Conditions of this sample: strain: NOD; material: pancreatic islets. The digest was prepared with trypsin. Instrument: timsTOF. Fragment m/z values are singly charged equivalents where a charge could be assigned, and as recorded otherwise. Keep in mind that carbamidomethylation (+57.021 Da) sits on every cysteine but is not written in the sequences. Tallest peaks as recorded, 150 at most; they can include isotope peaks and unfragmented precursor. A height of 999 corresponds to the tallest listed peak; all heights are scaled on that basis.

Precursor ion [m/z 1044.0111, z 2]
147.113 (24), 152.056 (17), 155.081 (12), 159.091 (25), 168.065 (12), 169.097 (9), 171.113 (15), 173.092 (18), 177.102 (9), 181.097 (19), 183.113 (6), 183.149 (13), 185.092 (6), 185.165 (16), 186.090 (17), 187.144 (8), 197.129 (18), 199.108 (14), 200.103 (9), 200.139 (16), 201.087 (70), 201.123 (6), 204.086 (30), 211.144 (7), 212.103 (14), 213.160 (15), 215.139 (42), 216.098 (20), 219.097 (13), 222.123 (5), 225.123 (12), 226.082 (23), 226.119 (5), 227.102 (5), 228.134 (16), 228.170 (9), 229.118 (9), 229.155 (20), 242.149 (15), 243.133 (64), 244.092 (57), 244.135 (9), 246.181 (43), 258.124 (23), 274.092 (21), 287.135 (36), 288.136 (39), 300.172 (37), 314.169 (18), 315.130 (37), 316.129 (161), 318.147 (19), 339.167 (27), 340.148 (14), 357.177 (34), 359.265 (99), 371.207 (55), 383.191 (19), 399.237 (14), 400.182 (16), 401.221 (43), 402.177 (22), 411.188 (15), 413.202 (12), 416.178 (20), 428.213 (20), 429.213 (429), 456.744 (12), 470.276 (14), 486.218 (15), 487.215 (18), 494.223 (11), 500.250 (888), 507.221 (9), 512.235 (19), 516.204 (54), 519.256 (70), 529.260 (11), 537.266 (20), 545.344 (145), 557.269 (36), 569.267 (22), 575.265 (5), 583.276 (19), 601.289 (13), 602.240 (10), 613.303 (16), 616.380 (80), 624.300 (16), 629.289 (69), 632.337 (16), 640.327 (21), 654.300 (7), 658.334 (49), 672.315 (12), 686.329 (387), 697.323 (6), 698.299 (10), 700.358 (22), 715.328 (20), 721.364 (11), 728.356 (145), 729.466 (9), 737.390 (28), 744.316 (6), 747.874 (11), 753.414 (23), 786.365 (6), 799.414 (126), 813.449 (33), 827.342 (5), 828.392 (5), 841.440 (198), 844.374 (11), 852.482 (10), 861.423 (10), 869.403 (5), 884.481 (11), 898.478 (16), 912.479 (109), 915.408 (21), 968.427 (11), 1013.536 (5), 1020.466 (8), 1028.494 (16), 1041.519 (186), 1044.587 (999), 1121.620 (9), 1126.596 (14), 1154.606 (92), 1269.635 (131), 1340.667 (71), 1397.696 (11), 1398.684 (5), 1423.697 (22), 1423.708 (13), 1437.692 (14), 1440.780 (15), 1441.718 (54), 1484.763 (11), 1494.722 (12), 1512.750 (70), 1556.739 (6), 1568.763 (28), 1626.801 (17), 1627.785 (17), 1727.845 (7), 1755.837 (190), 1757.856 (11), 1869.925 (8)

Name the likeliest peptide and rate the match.
DREDIVIAELDATANELEA
Confidence in the match: secure
Not ruled out: none found

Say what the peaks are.
201.087 y_2-H2O
219.097 y_2
287.135 internal TAN
314.169 y_3-H2O
315.130 internal ANE
339.167 internal NEL-H2O
357.177 internal NEL
416.178 internal TANE
428.213 internal ANEL
486.218 internal NELE
516.204 b_4
575.265 y_5
601.289 a_5
629.289 b_5
700.358 a_6
721.364 b_13²⁺
728.356 b_6
747.874 b_14-H2O²⁺
813.449 a_7
841.440 b_7
884.481 a_8
912.479 b_8
915.408 y_9-H2O
1028.494 y_10-H2O
1041.519 b_9
1154.606 b_10
1269.635 b_11
1340.667 b_12
1423.708 b_13-H2O
1441.718 b_13
1484.763 a_14
1512.750 b_14
1626.801 b_15
1727.845 a_16
1755.837 b_16

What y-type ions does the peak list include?
y2 and y5.